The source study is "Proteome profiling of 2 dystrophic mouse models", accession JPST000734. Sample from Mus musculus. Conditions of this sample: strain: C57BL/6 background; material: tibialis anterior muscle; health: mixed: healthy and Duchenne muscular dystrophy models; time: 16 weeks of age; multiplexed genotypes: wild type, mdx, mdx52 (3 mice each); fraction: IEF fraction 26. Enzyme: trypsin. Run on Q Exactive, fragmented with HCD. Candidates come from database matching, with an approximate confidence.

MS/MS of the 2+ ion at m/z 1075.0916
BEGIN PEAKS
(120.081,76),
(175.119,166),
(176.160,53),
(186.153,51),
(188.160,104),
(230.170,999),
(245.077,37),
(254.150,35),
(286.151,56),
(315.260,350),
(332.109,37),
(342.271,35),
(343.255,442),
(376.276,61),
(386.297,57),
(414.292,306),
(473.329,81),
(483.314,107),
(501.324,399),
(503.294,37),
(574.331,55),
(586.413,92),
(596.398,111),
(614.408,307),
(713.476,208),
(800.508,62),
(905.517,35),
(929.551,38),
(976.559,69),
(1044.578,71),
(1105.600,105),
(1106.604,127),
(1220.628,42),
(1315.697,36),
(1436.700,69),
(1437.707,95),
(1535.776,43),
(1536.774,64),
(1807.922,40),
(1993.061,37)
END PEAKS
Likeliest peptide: (tmt)-IASLVSEDEAAFLASLQR (0.99)
Mods: a TMT 6/10/11-plex tag on the N-terminus
Elemental formula: C92[13C]4H158N23[15N]O31
Mass error: +2.7 ppm
Matched intensity: 92%
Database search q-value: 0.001
Protein: Alanine--tRNA ligase, mitochondrial (Aars2, Q14CH7)
Measured neutral mass: 2148.169 Da
Peak identities: 230.170: cleaved tag, 343.255: b1, 501.324: b3, 315.260: a1, 614.408: b4, 414.292: b2, 713.476: b5, 175.119: y1, 1106.604: y10 13C, 596.398: b4-H2O, 483.314: b3-H2O, 1105.600: y10, 1437.707: y13 13C, 586.413: a4, 473.329: a3, 120.081: imm. F, 1044.578: b8, 976.559: y9, 1436.700: y13, 1536.774: y14 13C, 800.508: b6, 386.297: a2, 286.151: y2-NH3, 574.331: y5, 1535.776: y14, 1220.628: y11, 929.551: b7, 503.294: y4, 332.109: SED internal, 245.077: ED internal, 1315.697: b11, 905.517: y8